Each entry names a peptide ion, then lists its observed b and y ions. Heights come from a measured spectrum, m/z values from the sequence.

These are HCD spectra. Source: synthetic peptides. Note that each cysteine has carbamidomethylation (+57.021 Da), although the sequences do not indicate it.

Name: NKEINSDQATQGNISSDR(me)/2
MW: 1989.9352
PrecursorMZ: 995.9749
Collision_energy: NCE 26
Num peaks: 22
189.135 66 y1
243.145 23 b2
372.188 25 b3
478.226 57 y4
485.272 43 b4
599.315 18 b5
762.374 66 y7
801.374 85 b7
890.433 42 y8
929.432 18 b8
938.953 26 y17 2+
991.480 69 y9
1000.469 21 b9
1062.517 65 y10
1101.517 18 b10
1190.576 100 y11
1229.576 20 b11
1305.603 23 y12
1392.635 51 y13
1506.678 79 y14
1619.762 45 y15
1748.805 19 y16

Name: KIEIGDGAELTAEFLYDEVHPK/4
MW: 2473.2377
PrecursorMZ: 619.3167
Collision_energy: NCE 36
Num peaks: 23
147.113 22 y1
242.186 10 b2
244.166 61 y2
328.684 6 b6 2+
371.229 16 b3
381.224 42 y3
480.293 20 y4
484.313 17 b4
541.334 8 b5
574.293 9 y9 2+
609.336 23 y5
656.361 24 b6
674.333 6 y11 2+
713.383 47 b7
724.362 72 y6
784.420 41 b8
887.426 100 y7
913.463 59 b9
1000.510 51 y8
1026.547 7 b10
1147.578 32 y9
1276.621 13 y10
1347.658 12 y11

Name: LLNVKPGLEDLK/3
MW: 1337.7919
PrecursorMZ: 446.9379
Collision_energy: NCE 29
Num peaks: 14
147.113 10 y1
227.175 33 b2
260.197 30 y2
284.694 3 b5 2+
375.224 6 y3
386.216 11 y7 2+
450.263 2 y8 2+
504.266 11 y4
556.819 9 y10 2+
568.382 3 b5
613.361 3 y11 2+
617.350 5 y5
674.372 15 y6
771.425 100 y7

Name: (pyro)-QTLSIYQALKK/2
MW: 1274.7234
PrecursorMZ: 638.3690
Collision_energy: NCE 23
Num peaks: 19
147.113 22 y1
275.208 16 y2
326.171 9 b3
375.729 2 y6 2+
388.292 7 y3
413.203 32 b4
432.271 9 y7 2+
459.329 15 y4
475.787 39 y8 2+
526.287 16 b5
532.329 16 y9 2+
587.388 22 y5
689.350 11 b6
750.451 100 y6
817.409 4 b7
863.535 24 y7
888.446 23 b8
950.567 22 y8
1001.530 6 b9

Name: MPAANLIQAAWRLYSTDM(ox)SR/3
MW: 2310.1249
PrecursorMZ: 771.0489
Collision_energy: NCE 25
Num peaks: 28
175.119 5 y1
229.101 22 b2
300.138 39 b3
371.175 29 b4
409.186 20 y3
485.218 15 b5
572.774 10 y9 2+
598.302 24 b6
662.353 7 b12 2+
665.814 15 y10 2+
701.333 10 y11 2+
711.386 12 b7
712.293 17 y6
718.895 15 b13 2+
736.851 27 y12 2+
800.427 12 b14 2+
800.880 56 y13 2+
857.422 100 y14 2+
875.356 7 y7
910.482 2 b9
913.965 44 y15 2+
951.980 7 b17 2+
970.986 76 y16 2+
981.519 7 b10
988.440 7 y8
1006.505 71 y17 2+
1042.023 88 y18 2+
1090.549 90 y19 2+

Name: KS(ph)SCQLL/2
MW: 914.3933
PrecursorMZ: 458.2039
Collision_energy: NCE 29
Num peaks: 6
132.102 94 y1
245.186 33 y2
336.115 9 b5 2+
543.163 20 b4
671.222 100 b5
784.306 23 b6